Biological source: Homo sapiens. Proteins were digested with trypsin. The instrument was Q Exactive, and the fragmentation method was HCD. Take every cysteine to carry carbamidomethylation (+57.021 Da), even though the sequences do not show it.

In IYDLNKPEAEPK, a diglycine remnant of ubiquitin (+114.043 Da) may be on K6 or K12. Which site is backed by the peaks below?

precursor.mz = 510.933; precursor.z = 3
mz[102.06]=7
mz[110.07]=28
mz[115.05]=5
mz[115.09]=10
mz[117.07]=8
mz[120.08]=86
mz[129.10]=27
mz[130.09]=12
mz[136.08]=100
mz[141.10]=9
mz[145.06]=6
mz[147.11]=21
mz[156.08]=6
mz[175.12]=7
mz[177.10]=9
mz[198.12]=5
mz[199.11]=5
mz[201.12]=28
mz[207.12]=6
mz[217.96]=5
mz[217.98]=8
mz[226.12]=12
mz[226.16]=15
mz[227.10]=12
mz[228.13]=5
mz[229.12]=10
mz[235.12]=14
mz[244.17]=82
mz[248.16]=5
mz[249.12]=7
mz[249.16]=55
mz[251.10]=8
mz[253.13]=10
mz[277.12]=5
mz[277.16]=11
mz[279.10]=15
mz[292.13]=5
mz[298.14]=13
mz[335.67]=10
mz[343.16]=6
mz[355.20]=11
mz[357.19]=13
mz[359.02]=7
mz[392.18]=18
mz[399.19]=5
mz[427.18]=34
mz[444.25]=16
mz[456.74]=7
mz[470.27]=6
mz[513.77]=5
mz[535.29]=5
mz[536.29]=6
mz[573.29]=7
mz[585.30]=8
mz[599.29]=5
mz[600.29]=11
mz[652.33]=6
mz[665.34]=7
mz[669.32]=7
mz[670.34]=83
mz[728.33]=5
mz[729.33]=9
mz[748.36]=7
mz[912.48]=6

IYDLNK(+114.04)PEAEPK, modified at K6. K6 fits y1 at 147.11, y2 at 244.17 and y6 at 670.34; the alternative, K12, fails to.

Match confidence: confident
What each peak is: immonium E 102.06, y1-H2O 129.10, y1-NH3 130.09, immonium Y 136.08, y1 147.11, PE-CO internal 199.11, DL-CO internal 201.12, y2-H2O 226.16, PE internal 227.10, LN internal 228.13, DL internal 229.12, y2 244.17, a2 249.16, YD-CO internal 251.10, b2 277.16, YD internal 279.10, PEA internal 298.14, y6++ 335.67, DLN internal 343.16, y3-H2O 355.20, NK(+114.04) internal 357.19, b3 392.18, PEAE internal 427.18, y4 444.25, y7++ 456.74, LNK(+114.04) internal 470.27, y8++ 513.77, y5 573.29, DLNK(+114.04) internal 585.30, y6-H2O 652.33, y6 670.34, y7 912.48